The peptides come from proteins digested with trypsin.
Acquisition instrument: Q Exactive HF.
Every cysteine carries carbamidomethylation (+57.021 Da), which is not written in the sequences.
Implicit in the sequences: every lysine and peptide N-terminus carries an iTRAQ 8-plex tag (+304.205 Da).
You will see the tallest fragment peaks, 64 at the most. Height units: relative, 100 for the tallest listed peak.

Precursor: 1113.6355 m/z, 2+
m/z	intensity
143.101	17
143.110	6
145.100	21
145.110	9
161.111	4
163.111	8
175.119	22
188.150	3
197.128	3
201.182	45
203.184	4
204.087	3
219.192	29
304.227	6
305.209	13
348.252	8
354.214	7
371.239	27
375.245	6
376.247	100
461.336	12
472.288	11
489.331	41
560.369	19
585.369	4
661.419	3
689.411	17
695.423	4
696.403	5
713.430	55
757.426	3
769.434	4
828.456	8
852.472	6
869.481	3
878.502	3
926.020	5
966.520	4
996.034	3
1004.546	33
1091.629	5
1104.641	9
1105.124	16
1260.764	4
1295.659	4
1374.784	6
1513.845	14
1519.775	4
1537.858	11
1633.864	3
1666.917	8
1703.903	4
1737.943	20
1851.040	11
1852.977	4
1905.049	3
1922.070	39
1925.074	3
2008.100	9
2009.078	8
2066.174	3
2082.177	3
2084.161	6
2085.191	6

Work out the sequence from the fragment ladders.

The precursor at m/z 1113.6355, charge 2+, has a neutral mass of 2225.256 Da.

The y series goes from the C-terminus, and its starting value is water plus a proton (19.018):
y1 175.119: +156.101 = R
y3 371.239: +196.120 = perhaps P + V (order unknown)
y4 472.288: +101.049 = T
y5 585.369: +113.081 = L/I
y6 713.430: +128.061 = Q
y7 828.456: +115.026 = D
y8 1260.764: +432.308 = K(+304.21)
y10 1537.858: +277.094 = perhaps N + Y (order unknown)
y11 1666.917: +129.059 = E
y12 1737.943: +71.026 = A
y13 1851.040: +113.097 = L/I
Spacing between the final y ion and MH+: 375.22 = A with the terminal +304.21

From the N-terminus, the b series, with one proton (1.007) as its origin:
b1 376.247: +375.240 = A with the terminal +304.21
b2 489.331: +113.084 = L/I
b3 560.369: +71.038 = A
b4 689.411: +129.042 = E
b5 852.472: +163.061 = Y
b6 966.520: +114.048 = N
b8 1513.845: +547.325 = perhaps D + K(+304.21) (order unknown)

The steps fix ALAEYNKDQLT(196.120 Da)R, where a mass stands for residues that they leave open. I and L are not distinguished.

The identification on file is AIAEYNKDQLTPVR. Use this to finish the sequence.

196.120: PV, 196.121 by calculation
The peptide's calculated mass is 2225.263 Da.

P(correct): 0.99
Peak labels:
* 175.119 = y1
* 371.239 = y3
* 472.288 = y4
* 585.369 = y5
* 713.430 = y6
* 828.456 = y7
* 1260.764 = y8
* 1374.784 = y9
* 1537.858 = y10
* 769.434 = y10^2
* 1666.917 = y11
* 1737.943 = y12
* 869.481 = y12^2
* 1851.040 = y13
* 926.020 = y13^2
* 376.247 = b1
* 489.331 = b2
* 560.369 = b3
* 689.411 = b4
* 852.472 = b5
* 966.520 = b6
* 1513.845 = b8
* 757.426 = b8^2
* 354.214 = y3-17
* 695.423 = y6-18
* 696.403 = y6-17
* 348.252 = a1
* 461.336 = a2
* 661.419 = a4
* 1104.641 = prec-18^2
* 1105.124 = prec-17^2
* 197.128 = PV internal